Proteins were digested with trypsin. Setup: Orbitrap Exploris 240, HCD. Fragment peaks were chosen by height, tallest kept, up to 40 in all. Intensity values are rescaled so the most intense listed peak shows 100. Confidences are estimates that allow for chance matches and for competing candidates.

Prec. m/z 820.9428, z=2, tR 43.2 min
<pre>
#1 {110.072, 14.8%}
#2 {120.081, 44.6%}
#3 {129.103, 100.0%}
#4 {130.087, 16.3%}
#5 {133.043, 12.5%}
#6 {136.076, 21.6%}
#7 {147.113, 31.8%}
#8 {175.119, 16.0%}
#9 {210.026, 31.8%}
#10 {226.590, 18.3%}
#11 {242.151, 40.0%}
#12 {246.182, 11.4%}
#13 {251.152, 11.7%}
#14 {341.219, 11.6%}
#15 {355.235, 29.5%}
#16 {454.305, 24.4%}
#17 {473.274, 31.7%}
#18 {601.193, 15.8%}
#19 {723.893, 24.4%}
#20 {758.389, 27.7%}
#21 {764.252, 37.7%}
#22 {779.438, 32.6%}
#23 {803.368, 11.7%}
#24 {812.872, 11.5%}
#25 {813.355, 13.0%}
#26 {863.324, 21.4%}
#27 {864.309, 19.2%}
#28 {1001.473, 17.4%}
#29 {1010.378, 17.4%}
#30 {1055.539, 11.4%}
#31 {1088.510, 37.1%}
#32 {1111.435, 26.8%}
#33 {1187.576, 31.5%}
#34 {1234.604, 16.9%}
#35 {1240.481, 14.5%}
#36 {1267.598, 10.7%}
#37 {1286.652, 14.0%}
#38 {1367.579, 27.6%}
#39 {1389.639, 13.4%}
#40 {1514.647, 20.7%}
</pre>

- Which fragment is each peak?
  147.113 y1, 473.274 y4, 758.389 y7, 1001.473 y10, 1088.510 y11, 1187.576 y12, 1286.652 y13, 242.151 b3, 355.235 b4, 454.305 b5, 129.103 y1-H2O, 130.087 y1-NH3

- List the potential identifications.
  GAILVVSGADGPMPQTK
Confidence: almost certain

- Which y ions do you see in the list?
  y1, y4, y7, y10, y11, y12 and y13.